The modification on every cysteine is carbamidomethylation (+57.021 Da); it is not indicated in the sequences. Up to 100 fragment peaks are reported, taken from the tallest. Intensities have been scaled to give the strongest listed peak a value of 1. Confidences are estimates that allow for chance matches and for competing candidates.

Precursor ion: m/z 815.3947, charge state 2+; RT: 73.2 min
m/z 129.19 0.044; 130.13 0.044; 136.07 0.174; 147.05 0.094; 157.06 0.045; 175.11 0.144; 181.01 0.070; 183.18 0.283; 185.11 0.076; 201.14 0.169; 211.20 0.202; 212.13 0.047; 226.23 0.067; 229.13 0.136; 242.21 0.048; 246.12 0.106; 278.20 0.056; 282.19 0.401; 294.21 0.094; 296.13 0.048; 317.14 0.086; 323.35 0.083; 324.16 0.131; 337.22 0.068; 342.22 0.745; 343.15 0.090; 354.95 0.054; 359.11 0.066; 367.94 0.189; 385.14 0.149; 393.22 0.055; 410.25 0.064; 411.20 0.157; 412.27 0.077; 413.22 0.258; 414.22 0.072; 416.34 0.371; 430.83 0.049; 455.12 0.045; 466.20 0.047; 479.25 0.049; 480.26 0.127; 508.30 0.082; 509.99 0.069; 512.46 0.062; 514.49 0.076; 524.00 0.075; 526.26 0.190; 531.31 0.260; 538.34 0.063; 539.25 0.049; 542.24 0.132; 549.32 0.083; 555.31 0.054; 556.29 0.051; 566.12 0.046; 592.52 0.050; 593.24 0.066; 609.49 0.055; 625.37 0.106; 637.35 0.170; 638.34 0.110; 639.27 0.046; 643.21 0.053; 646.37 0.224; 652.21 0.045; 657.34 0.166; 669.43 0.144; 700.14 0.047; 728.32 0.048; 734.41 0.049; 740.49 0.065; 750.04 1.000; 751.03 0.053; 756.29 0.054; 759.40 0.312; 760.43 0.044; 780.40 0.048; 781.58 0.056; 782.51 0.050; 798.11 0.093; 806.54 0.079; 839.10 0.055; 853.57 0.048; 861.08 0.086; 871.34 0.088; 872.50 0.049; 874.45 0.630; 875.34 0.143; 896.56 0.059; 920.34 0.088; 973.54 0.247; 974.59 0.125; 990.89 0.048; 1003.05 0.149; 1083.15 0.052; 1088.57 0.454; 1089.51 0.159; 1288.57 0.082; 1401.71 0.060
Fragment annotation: 157.06 y1-H2O, 175.11 y1, 201.14 a2, 211.20 b2-H2O, 229.13 b2, 246.12 y2, 317.14 y3, 324.16 b3-H2O, 342.22 b3, 413.22 b4, 414.22 b4 13C, 416.34 y4, 531.31 y5, 542.24 b5, 609.49 y11++, 646.37 y6, 657.34 b6, 750.04 y14++, 756.29 b7, 759.40 y7, 760.43 y7 13C, 806.54 prec-H2O++, 871.34 b8, 872.50 b8 13C, 874.45 y8, 875.34 y8 13C, 973.54 y9, 974.59 y9 13C, 1088.57 y10, 1089.51 y10 13C, 1288.57 y12, 1401.71 y13
Shortlist:
1. MPLAEDVDLDDVAAR (near certain)
PTMs: none; Backbone bonds with an ion: 14 of 14; Precursor neutral mass: 1628.775 Da

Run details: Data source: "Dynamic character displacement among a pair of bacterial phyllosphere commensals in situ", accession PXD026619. The study's record names Rhizobium sp. Leaf68 and Sphingomonas sp. Leaf257. Proteolysis was carried out with trypsin. Instrument = Orbitrap Fusion; fragmentation = HCD. Low-resolution MS/MS; allow 0.5 m/z on fragment masses.